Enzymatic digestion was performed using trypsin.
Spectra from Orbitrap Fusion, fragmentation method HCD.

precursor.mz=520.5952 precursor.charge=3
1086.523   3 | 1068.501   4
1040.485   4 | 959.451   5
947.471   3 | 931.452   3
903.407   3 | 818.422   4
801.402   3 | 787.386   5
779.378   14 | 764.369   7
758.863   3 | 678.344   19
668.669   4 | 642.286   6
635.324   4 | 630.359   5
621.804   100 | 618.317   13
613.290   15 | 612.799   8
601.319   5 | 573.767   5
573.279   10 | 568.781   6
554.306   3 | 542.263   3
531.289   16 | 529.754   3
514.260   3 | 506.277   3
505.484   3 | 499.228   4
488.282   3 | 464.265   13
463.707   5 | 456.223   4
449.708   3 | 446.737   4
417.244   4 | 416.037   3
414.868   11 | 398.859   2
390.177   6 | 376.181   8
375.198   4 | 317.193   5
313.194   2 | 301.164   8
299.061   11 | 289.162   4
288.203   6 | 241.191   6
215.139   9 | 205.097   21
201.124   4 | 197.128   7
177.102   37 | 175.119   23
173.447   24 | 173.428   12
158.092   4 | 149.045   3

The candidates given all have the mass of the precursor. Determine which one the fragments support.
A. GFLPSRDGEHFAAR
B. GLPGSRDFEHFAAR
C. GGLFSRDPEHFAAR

Option A. Matched b and y ions: 12 for A, 6 for B and 7 for C.

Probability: 0.99
Annotated peaks: {"158.092": "y1-NH3", "175.119": "y1", "177.102": "a2", "205.097": "b2", "301.164": "y5++", "317.193": "y3", "414.868": "y11+++", "456.223": "int. PSRD", "464.265": "y4", "529.754": "y9++", "573.279": "y10++", "601.319": "y5", "612.799": "y11-H2O++", "613.290": "b11-H2O++", "621.804": "y11++", "642.286": "int. PSRDGE", "678.344": "y12++", "787.386": "y7", "959.451": "b9"}